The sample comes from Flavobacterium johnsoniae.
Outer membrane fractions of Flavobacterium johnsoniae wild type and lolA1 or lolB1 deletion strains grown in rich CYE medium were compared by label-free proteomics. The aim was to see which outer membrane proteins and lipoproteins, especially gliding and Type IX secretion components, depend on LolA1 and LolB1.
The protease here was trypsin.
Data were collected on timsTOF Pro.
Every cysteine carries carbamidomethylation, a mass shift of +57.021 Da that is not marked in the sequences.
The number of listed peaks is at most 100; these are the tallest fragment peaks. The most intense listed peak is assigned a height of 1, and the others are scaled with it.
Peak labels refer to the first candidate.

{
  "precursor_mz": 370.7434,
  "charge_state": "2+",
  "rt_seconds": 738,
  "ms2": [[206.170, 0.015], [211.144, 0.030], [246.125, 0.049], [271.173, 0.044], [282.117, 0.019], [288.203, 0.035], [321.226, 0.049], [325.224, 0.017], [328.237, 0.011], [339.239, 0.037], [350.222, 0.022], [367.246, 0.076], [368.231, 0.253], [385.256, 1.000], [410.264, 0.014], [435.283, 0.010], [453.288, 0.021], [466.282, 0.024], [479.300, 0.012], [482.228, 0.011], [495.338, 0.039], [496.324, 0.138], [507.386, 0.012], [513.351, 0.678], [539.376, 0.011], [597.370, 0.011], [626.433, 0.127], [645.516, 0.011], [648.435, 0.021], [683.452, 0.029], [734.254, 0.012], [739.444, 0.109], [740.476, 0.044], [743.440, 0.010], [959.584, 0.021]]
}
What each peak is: 288.203 = y2 +IR | 385.256 = y3 +P | 513.351 = y4 +K | 626.433 = y5 +L | 683.452 = y6 +G | 453.288 = b5 | 271.173 = y2-NH3 | 367.246 = y3-H2O | 368.231 = y3-NH3 | 495.338 = y4-H2O | 496.324 = y4-NH3 | 740.476 = p | 211.144 = int. PI | 339.239 = int. LKP
Putative peptide: GGLKPIR (0.99)
Elemental formula: C33H61N11O8
Mass error: +2.4 ppm
Explained intensity: 84%
Cleavages seen: 5 of 6
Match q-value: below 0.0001
Precursor neutral mass: 739.472 Da
Residues the ladder does not order: I6-R7